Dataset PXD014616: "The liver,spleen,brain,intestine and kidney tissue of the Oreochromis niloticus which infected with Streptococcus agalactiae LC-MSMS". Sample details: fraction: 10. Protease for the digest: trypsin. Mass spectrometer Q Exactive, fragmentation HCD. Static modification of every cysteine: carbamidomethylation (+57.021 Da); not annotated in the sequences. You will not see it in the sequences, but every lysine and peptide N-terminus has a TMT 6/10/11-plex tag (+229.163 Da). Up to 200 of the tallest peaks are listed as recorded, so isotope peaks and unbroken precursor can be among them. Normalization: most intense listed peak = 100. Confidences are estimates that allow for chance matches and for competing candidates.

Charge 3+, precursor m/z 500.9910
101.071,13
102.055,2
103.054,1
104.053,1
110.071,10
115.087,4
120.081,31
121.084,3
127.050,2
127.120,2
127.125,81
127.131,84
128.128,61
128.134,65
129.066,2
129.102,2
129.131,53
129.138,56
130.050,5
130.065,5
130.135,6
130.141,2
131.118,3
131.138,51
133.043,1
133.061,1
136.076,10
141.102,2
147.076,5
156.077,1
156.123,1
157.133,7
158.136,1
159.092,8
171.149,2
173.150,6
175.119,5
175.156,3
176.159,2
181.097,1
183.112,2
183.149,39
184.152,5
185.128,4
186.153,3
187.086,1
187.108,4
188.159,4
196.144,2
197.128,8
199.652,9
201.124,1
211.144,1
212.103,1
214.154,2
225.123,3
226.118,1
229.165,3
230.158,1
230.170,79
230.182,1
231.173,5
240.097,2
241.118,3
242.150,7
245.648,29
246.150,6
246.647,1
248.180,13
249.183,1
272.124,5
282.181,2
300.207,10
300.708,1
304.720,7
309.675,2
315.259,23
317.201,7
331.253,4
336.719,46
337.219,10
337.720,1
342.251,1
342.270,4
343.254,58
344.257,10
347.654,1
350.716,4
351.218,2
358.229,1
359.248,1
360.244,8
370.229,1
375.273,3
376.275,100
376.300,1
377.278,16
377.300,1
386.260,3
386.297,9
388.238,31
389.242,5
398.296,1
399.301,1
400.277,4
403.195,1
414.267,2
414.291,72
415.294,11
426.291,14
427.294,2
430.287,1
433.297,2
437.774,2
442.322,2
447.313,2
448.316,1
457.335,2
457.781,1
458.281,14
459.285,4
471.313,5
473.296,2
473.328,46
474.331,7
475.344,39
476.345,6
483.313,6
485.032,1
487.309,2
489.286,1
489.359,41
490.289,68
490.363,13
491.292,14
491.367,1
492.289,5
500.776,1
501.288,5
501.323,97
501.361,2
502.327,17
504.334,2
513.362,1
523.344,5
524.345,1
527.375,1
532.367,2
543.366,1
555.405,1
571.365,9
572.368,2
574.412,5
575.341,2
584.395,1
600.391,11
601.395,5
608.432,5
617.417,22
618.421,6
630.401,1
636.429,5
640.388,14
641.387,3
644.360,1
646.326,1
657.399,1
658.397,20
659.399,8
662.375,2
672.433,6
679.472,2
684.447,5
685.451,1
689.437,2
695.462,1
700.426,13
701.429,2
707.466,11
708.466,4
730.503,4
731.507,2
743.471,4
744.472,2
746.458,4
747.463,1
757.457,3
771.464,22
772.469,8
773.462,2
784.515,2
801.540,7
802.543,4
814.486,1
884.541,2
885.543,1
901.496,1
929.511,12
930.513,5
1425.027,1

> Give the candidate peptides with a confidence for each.
LM[Oxidation]PIAIQLK
How sure: 99%
Other contenders: none close

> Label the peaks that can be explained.
376.275 [y1], 489.359 [y2], 617.417 [y3], 730.503 [y4], 801.540 [y5], 343.254 [b1], 490.289 [b2], 700.426 [b4], 771.464 [b5], 884.541 [b6], 359.248 [y1-NH3], 600.391 [y3-NH3], 784.515 [y5-NH3], 426.291 [b2-CH4SO], 523.344 [b3-CH4SO], 636.429 [b4-CH4SO], 707.466 [b5-CH4SO], 315.259 [a1], 672.433 [a4], 743.471 [a5], 282.181 [internal PIA], 101.071 [imm Q], 104.053 [imm M], 230.170 [intact tag], 127.120 [reporter ion], 127.125 [reporter ion], 127.131 [reporter ion], 128.128 [reporter ion], 128.134 [reporter ion], 129.131 [reporter ion], 129.138 [reporter ion], 130.135 [reporter ion], 130.141 [reporter ion], 131.138 [reporter ion], 231.173 [intact tag isotope], 344.257 [b1 isotope], 377.278 [y1 isotope], 427.294 [b2-CH4SO isotope], 490.363 [y2 isotope], 491.292 [b2 isotope], 491.367 [y2 2nd isotope], 524.345 [b3-CH4SO isotope], 601.395 [y3-NH3 isotope], 618.421 [y3 isotope], 701.429 [b4 isotope], 708.466 [b5-CH4SO isotope], 731.507 [y4 isotope], 744.472 [a5 isotope], 772.469 [b5 isotope], 802.543 [y5 isotope], 885.543 [b6 isotope]

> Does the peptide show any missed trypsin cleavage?
There are none.

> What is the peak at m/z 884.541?
Peak m/z 884.541 -> b6: the first 6 residues (LMPIAI), charge 1+.